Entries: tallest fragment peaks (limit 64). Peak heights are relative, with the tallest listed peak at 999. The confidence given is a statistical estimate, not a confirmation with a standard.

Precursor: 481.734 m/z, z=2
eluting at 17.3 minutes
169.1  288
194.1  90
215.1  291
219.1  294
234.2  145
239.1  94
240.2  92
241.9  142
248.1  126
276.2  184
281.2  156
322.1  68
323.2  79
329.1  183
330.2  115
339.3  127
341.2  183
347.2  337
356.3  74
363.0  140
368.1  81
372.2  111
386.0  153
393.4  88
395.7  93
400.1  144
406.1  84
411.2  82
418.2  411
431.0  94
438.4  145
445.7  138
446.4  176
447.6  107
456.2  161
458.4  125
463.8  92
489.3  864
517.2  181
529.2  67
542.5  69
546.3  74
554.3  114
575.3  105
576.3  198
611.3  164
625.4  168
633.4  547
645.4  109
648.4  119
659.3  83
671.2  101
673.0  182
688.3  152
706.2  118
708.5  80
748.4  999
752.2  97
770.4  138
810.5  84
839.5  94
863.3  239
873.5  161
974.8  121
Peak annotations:
mz,ion
276.2,y2
347.2,y3
418.2,y4
489.3,y5
576.3,y6
633.4,y7
748.4,y8
863.3,y9
215.1,b2
456.2,b5-H2O
770.4,b9-H2O
Candidate: VDDGSAAATR - 99%
Molecular formula: C37H63N13O17
Monoisotopic mass: 961.4465 Da
Cleavages seen: 8 of 9
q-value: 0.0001
Precursor neutral mass: 961.453 Da

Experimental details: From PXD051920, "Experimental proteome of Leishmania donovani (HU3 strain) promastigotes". The sample analysed here came from Leishmania donovani. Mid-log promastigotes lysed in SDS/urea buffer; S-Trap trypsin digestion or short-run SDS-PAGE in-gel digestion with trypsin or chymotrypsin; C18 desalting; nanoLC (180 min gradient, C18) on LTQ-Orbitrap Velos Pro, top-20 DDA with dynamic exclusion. Sample details: strain: HU3; material: promastigote cells; time: mid-logarithmic growth phase; medium: RPMI with 10% fetal bovine serum and hemin. Cleaved with trypsin. The experiment used LTQ Orbitrap Velos as its mass spectrometer. Expect fragment mass errors of up to 0.5 m/z.